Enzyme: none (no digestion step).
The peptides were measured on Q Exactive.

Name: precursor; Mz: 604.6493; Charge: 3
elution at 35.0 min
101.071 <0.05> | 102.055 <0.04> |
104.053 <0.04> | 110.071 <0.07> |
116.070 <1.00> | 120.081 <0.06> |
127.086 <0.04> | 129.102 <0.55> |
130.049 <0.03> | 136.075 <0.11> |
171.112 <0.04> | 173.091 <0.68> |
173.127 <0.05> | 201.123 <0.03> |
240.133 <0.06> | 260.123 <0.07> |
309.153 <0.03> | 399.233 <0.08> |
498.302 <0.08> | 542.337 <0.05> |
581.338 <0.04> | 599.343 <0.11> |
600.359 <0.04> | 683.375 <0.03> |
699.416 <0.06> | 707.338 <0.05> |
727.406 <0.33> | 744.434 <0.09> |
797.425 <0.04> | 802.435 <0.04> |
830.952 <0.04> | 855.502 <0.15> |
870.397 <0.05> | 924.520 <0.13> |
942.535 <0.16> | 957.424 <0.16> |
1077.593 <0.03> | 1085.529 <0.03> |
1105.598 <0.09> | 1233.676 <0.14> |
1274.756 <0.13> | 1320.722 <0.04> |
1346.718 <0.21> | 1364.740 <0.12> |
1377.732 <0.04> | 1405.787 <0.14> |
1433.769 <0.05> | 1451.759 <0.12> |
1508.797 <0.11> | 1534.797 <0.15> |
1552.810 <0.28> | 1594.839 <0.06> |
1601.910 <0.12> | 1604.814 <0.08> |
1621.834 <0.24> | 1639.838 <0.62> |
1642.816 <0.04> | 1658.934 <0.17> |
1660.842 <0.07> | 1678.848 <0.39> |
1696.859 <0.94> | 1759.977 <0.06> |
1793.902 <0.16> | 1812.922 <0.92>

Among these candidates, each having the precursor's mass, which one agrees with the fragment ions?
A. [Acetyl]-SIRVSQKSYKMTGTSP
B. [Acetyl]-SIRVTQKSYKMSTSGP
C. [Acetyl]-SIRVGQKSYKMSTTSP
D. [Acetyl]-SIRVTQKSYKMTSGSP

Answer: B

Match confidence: confident, 99%
Matched peaks: 101.071 immonium Q, 102.055 a1, 104.053 immonium M, 116.070 y1, 130.049 b1, 136.075 immonium Y, 173.091 y2, 173.127 int VT-28, 201.123 int VT, 260.123 y3, 399.233 b3, 498.302 b4, 581.338 b5-18, 599.343 b5, 699.416 a6, 707.338 y7, 727.406 b6, 855.502 b7, 870.397 y8, 924.520 b8-18, 942.535 b8, 957.424 y9, 1085.529 y10, 1105.598 b9, 1346.718 b11-18, 1364.740 b11, 1451.759 b12, 1534.797 b13-18, 1552.810 b13, 1621.834 b14-18, 1639.838 b14, 1678.848 b15-18, 1696.859 b15